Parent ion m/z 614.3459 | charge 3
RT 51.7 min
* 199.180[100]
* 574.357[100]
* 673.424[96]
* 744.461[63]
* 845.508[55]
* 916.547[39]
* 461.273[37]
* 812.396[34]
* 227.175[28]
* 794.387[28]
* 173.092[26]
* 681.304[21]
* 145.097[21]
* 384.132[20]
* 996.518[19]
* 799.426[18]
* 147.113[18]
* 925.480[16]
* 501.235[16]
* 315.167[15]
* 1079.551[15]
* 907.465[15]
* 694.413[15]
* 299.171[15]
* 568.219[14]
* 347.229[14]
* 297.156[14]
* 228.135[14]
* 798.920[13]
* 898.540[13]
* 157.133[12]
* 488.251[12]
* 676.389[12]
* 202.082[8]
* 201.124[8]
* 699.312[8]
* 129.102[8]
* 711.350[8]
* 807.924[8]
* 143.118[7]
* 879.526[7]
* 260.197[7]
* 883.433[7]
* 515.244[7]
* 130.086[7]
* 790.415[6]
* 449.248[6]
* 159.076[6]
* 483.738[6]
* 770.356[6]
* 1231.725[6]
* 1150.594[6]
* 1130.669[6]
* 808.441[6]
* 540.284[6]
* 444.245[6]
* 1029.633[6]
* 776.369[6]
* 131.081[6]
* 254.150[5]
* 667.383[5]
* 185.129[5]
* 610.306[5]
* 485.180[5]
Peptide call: LIDMHTTIATAVLNSIK (0.99)
Mods: none | Calculated mass: 1840.0128 Da | Mass error: +1.7 ppm | Share of listed intensity explained: 84% | Cleavages seen: 13 of 16 | Organism: Nezara viridula | Precursor neutral mass: 1840.016 Da
Fragment ions: 199.18 is a2 | 574.36 is y5 | 673.42 is y6 | 744.46 is y7 | 845.51 is y8 | 916.55 is y9 | 461.27 is y4 | 812.40 is b7 | 227.18 is b2 | 794.39 is b7-H2O | 173.09 is internal AT | 145.10 is internal AT-CO | 384.13 is internal DMH | 996.52 is b9 | 799.43 is y15-H2O 2+ iso1 | 147.11 is y1 | 925.48 is b8 | 315.17 is internal LNS | 1079.55 is b10-H2O | 907.47 is b8-H2O | 347.23 is y3 | 297.16 is internal LNS-H2O | 228.14 is internal LN | 798.92 is y15-H2O 2+ | 898.54 is y9-H2O | 157.13 is internal IA-CO | 676.39 is y13-NH3 2+ | 202.08 is internal NS | 201.12 is internal SI | 129.10 is y1-H2O | 711.35 is b6 | 807.92 is y15 2+ | 260.20 is y2 | 130.09 is y1-NH3 | 1231.73 is y12 | 1150.59 is b11-H2O | 1130.67 is y11 | 540.28 is b10-H2O 2+ | 444.25 is y4-NH3 | 1029.63 is y10 | 185.13 is internal IA | 610.31 is b5 | 485.18 is internal DMHT

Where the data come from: Taxonomy: Nezara viridula. The sample: material: salivary glands; sex and stage: mature female; extract: soluble protein extract, trypsin digest. For digestion, trypsin was used. Acquisition was done on Q Exactive Plus.